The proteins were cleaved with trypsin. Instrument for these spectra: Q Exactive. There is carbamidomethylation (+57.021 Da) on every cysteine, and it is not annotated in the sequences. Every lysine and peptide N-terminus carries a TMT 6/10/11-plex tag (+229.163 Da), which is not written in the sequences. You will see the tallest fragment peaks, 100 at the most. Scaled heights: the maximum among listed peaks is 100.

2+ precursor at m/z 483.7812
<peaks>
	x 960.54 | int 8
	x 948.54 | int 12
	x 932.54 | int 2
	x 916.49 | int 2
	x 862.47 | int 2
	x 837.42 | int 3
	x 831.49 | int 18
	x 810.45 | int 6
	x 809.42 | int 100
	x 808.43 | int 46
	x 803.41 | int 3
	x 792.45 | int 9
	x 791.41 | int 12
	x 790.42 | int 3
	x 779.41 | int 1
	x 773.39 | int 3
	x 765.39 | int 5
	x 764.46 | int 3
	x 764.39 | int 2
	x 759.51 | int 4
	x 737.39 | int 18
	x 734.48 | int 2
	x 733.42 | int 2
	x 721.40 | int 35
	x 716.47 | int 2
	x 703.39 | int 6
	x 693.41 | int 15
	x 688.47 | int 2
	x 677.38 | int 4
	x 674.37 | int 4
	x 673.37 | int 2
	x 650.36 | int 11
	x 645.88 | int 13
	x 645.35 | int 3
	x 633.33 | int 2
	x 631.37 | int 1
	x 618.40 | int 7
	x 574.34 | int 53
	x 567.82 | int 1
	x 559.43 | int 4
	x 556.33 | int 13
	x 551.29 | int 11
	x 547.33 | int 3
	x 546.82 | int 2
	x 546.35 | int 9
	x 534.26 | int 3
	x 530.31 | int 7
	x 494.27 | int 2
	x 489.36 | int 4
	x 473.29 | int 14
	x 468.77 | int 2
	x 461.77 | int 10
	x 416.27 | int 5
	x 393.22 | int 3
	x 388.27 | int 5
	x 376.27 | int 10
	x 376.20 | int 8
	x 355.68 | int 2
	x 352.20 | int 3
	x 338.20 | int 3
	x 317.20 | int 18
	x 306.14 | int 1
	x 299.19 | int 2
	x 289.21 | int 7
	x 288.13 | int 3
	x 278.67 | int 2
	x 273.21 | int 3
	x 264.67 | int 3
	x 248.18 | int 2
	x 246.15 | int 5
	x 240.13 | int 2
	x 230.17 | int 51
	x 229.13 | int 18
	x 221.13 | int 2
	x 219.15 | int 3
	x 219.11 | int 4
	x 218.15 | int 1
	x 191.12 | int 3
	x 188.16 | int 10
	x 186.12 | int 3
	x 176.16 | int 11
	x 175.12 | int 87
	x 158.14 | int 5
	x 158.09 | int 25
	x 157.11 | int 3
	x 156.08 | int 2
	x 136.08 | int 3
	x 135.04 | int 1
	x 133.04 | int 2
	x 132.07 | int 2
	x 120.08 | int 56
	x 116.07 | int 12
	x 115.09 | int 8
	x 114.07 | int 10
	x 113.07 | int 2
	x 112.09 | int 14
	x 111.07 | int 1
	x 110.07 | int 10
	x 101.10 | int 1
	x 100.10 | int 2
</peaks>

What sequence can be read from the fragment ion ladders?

Given a precursor m/z of 483.7812 and a charge of 2+, the neutral mass equals 965.548 Da.

y series (read from the C-terminus; start 19.018, water plus a proton):
y1 175.12: +156.10 = R
y2 246.15: +71.03 = A
y3 393.22: +147.07 = F
y4 494.27: +101.05 = T
y5 551.29: +57.02 = G
y6 650.36: +99.07 = V
Final y -> MH+: 316.20 = S with the terminal +229.16

The b-ion series, read from the N-terminus, with a start of 1.007 (one proton):
b1 317.20: +316.19 = S with the terminal +229.16
b2 416.27: +99.07 = V
b3 473.29: +57.02 = G
b4 574.34: +101.05 = T
b5 721.40: +147.06 = F
Difference between MH+ less water and the last b ion: 227.14 = a gap that could be A + R, or L/I + N, or Q + V

Matched peptide: SVGTFAR. Calculated mass: 965.550 Da.

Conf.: 99%
Peak annotations: immonium R-NH3 = 112.09; immonium F = 120.08; y1-H2O+ = 157.11; y1-NH3+ = 158.09; y1+ = 175.12; internal-FA-CO = 191.12; internal-FA = 219.11; y2-NH3+ = 229.13; cleaved tag = 230.17; y2+ = 246.15; internal-GTF-H2O = 288.13; a1+ = 289.21; internal-GTF = 306.14; b1+ = 317.20; y3-NH3+ = 376.20; a2+ = 388.27; y3+ = 393.22; b2+ = 416.27; b3+ = 473.29; y4+ = 494.27; y5-NH3+ = 534.26; a4+ = 546.35; y5+ = 551.29; b4-H2O+ = 556.33; b4+ = 574.34; y6-NH3+ = 633.33; y6+ = 650.36; a5+ = 693.41; b5-H2O+ = 703.39; b5+ = 721.40